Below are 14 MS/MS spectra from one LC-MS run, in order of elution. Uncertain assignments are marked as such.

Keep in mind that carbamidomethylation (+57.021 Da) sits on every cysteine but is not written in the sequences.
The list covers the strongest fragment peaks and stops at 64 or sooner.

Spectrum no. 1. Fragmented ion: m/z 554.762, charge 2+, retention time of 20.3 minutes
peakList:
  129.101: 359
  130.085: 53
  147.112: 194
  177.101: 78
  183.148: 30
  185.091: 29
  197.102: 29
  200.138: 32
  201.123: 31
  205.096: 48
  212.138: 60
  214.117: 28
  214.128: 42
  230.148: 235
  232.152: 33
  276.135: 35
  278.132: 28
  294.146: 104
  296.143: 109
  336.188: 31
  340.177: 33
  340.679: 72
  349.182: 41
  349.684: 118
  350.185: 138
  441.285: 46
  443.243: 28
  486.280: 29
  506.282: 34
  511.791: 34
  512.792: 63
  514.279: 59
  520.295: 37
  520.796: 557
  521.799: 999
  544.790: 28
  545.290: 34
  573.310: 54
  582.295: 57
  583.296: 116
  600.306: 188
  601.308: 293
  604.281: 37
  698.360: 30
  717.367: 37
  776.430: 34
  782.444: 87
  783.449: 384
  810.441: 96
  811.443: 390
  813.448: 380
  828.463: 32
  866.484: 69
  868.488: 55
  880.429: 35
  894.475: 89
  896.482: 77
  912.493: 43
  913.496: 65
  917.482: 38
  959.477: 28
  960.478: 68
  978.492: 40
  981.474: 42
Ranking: unknown

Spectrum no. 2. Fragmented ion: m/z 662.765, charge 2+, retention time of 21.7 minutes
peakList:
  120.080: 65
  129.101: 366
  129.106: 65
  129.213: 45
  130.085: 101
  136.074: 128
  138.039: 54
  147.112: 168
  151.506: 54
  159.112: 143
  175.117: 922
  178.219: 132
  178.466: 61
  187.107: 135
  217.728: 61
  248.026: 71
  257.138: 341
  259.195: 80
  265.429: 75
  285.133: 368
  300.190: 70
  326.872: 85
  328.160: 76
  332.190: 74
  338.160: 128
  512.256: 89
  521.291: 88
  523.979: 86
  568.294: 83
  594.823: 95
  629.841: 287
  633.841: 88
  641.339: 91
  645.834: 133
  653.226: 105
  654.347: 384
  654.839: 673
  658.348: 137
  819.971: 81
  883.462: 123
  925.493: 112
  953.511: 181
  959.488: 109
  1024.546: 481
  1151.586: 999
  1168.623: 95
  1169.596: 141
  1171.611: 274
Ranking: unknown

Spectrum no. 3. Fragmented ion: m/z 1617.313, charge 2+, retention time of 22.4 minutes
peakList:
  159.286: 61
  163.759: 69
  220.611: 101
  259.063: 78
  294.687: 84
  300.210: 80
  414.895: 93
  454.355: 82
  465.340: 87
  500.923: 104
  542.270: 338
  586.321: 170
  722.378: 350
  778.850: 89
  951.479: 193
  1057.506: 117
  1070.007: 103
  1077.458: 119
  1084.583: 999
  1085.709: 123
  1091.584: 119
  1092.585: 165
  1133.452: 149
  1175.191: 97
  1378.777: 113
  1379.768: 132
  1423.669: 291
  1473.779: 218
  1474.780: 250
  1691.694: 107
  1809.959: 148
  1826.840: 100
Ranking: no reliable match

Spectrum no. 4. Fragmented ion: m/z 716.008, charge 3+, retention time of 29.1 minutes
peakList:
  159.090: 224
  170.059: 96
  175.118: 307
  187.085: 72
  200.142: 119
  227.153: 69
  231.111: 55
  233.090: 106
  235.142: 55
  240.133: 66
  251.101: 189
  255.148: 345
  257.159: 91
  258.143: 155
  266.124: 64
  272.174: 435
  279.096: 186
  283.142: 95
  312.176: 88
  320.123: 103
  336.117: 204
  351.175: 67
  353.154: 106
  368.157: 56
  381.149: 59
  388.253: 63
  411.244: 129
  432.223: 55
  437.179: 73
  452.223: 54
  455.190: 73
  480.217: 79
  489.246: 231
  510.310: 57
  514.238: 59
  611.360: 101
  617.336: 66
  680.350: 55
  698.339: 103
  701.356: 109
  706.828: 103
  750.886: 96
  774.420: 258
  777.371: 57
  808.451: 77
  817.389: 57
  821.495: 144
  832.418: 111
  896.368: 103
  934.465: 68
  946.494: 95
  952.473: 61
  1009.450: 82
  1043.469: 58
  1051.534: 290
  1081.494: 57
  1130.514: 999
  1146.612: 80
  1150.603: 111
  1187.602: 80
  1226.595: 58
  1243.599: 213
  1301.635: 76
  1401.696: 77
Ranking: no reliable match

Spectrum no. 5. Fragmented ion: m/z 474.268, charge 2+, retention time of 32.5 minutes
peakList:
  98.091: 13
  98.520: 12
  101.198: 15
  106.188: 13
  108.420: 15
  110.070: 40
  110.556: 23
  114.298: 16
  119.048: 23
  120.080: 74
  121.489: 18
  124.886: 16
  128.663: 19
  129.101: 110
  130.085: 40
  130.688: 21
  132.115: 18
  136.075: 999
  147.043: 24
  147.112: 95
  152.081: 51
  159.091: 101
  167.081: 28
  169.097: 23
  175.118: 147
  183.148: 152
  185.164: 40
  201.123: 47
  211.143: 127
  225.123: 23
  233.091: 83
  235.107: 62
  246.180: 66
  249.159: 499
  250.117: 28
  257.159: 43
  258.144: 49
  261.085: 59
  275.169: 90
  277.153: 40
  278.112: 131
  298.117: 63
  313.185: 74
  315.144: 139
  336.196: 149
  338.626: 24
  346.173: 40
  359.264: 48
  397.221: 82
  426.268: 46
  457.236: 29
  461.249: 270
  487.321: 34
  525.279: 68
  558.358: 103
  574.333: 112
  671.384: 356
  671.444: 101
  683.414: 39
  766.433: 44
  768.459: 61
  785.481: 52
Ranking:
1. YLPIWQK - strong, 90%
Interpreted peaks:
immonium Y: 136.075
a2+: 249.159
y5+: 671.384
y3+: 461.249
int. LP-CO: 183.148
y5++: 336.196
int. WQ: 315.144
int. LP: 211.143
y4+: 574.333
y1-H2O+: 129.101
immonium W: 159.091
y1+: 147.112
y2+: 275.169
int. PIW: 397.221
int. PIWQ: 525.279
y2-NH3+: 258.144
y2-H2O+: 257.159
y1-NH3+: 130.085
b2+: 277.153
Probably co-isolated: YNLAQLVK [z=2] - y2+ 246.180, b2+ 278.112, y3+ 359.264, y4+ 487.321, y5+ 558.358, y6+ 671.444, y7+ 785.481

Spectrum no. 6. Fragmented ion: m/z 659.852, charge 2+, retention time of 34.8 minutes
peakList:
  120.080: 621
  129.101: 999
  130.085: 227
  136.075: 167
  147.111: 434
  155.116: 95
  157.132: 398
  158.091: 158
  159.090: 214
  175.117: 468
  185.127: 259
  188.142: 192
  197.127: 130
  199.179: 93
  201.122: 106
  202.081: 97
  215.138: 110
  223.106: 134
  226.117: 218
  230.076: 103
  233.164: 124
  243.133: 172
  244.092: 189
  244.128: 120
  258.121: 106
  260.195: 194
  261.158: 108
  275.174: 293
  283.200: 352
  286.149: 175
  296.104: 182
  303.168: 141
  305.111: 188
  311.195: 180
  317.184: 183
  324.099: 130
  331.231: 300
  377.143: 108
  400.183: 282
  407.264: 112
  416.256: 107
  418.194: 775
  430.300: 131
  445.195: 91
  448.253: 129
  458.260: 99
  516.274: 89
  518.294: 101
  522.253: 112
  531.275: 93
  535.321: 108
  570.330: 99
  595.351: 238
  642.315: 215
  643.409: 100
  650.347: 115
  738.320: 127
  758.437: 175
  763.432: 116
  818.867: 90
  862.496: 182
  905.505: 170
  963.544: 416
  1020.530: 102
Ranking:
1. LANDFDNVVAIK - very strong, 98%
Interpreted peaks:
y1-H2O+: 129.101
immonium F: 120.080
y1+: 147.111
a2+: 157.132
y3+: 331.231
b2+: 185.127
y1-NH3+: 130.085
y2+: 260.195
y7+: 758.437
y8+: 905.505
y4+: 430.300
int. NDF: 377.143
y9+: 1020.530
y6+: 643.409

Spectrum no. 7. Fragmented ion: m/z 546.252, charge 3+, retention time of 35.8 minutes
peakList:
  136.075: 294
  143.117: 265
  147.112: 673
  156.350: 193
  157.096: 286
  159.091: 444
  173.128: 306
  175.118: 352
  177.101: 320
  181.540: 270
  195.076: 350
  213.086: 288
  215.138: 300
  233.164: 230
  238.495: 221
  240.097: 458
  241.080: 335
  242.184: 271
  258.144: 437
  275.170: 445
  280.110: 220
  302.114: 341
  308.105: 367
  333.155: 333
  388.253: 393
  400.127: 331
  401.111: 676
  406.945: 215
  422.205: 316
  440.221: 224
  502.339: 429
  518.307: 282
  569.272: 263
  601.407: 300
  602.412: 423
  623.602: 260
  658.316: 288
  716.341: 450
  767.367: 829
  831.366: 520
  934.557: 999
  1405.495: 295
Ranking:
1. QECFLKDFFM[+15.9949]QK - very strong, 98%
Interpreted peaks:
y6-CH4SO+: 767.367
b3-NH3+: 401.111
y1+: 147.112
y6+: 831.366
b2-H2O+: 240.097
y5+: 716.341
y2+: 275.170
y2-NH3+: 258.144
b2-NH3+: 241.080
b3-H2O+: 400.127
y3+: 422.205
y4+: 569.272

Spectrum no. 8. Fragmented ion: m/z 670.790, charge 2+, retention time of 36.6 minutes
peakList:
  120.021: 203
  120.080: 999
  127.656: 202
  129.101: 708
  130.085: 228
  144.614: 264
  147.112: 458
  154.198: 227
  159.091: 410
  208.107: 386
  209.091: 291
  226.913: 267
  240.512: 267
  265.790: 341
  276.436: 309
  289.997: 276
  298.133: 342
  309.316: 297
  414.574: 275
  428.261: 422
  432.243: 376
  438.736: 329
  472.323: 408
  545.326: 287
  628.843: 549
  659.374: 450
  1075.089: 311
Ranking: unknown

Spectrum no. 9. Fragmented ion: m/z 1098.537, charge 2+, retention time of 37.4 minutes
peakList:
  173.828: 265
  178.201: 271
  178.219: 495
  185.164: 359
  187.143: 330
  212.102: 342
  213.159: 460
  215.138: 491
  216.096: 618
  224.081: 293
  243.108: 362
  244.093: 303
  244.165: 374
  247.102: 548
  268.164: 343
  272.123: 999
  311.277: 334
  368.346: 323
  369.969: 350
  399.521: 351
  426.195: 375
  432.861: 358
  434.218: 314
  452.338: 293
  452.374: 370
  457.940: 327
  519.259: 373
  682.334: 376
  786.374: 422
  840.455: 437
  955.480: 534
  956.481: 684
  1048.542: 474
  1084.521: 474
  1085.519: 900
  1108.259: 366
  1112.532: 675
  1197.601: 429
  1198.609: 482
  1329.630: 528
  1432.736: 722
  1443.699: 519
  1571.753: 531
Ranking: none found

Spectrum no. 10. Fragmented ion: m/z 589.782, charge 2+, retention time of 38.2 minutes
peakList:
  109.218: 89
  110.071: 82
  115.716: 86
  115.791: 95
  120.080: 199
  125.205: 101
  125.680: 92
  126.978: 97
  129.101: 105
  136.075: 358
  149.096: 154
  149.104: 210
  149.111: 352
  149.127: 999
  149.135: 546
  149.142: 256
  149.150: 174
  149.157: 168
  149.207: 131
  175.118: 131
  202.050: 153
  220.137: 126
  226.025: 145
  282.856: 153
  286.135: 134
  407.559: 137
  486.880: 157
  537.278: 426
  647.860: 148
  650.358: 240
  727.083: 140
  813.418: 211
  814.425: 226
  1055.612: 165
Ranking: unidentified

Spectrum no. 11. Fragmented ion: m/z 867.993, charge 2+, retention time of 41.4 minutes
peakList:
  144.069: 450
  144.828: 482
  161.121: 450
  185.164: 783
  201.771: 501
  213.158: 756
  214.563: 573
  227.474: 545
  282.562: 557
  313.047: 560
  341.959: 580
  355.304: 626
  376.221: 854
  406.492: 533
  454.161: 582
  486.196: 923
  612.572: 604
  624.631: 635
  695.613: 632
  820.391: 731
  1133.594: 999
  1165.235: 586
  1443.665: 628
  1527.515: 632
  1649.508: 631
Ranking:
1. LVYLINYQNVILNR - weak, 45%
Interpreted peaks:
y9+: 1133.594
b3+: 376.221
a2+: 185.164
b2+: 213.158

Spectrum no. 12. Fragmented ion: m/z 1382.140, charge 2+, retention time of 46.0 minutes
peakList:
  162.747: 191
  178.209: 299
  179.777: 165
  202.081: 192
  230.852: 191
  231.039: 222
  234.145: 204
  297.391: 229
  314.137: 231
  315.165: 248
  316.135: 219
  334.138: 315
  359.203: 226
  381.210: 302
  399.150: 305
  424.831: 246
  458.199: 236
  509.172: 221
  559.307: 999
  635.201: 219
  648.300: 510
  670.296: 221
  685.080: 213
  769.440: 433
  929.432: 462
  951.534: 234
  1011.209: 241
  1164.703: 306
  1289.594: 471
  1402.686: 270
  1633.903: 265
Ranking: unassigned

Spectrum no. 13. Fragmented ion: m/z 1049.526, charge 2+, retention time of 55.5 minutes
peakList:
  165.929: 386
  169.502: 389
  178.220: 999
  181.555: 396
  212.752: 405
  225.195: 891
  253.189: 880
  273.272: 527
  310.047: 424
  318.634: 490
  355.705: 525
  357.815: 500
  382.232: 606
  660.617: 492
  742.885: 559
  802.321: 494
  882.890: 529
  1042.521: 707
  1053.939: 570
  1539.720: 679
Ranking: none found

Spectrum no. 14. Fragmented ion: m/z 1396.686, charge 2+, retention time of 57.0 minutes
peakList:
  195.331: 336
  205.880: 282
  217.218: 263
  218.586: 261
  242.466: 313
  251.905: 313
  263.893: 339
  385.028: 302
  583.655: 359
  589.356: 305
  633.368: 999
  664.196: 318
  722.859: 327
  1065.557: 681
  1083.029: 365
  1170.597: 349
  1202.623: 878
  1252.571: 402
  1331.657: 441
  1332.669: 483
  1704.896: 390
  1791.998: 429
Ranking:
1. DLPEGFQTAEFLLEHGFLDFITPR - weak, 60%
Interpreted peaks:
y5+: 633.368
y10+: 1202.623
y9+: 1065.557
y11+ isotope: 1332.669
y11+: 1331.657
y14+: 1704.896

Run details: Source organism: Flavobacterium johnsoniae UW101. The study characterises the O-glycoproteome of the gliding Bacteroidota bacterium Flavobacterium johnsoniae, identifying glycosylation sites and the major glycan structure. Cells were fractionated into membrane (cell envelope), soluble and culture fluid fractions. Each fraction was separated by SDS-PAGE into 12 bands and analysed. Digestion protease: trypsin. Data were collected on Orbitrap Fusion Lumos.